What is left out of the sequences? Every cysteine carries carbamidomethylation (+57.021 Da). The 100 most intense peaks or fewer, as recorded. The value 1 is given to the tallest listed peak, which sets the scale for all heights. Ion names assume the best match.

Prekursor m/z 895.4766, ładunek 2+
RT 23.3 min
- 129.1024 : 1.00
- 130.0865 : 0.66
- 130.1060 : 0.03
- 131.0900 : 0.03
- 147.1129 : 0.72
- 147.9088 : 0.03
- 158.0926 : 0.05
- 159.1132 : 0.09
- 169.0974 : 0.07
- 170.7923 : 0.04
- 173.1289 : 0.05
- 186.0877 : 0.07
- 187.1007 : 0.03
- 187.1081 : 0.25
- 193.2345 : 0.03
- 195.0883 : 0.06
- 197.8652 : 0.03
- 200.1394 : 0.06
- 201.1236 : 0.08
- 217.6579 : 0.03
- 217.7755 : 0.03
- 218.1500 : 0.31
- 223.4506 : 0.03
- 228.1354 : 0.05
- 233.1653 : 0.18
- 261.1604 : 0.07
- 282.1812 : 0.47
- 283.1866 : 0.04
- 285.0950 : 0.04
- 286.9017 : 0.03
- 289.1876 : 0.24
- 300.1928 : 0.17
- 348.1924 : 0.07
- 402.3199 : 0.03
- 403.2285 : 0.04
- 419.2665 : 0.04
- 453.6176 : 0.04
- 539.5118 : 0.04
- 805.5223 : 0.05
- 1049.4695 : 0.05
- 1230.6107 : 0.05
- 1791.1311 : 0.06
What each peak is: y1 147.1129 | y2 218.1500 | y3 289.1876 | y4 403.2285 | y11 1230.6107 | b2 187.1081 | b3 300.1928 | y1-18 129.1024 | y1-17 130.0865 | y2-18 200.1394 | y2-17 201.1236 | b2-18 169.0974 | b3-18 282.1812 | a2 159.1132 | internal NA-28 158.0926 | internal NA 186.0877 | internal IN 228.1354 | internal LF-28 233.1653 | internal LF 261.1604 | internal SLF 348.1924 | y1-18 13C 130.1060 | y1-17 13C 131.0900 | b3-18 13C 283.1866
First choice: VSLFIDADREQINAAK (confidence 90%)
Modified residues: none
Formula: C78H128N22O26
Calculated mass: 1788.9370 Da
Bond coverage: 7 of 15
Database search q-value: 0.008
Precursor neutral mass: 1788.939 Da
Residues whose order the peaks leave open: V1-S2, F4-I5, D6-I12

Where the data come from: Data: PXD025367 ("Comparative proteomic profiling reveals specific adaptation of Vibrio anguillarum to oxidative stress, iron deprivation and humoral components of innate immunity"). The sample originates from Vibrio anguillarum. Digestion: trypsin. Fragment spectra were generated by HCD and measured on Q Exactive.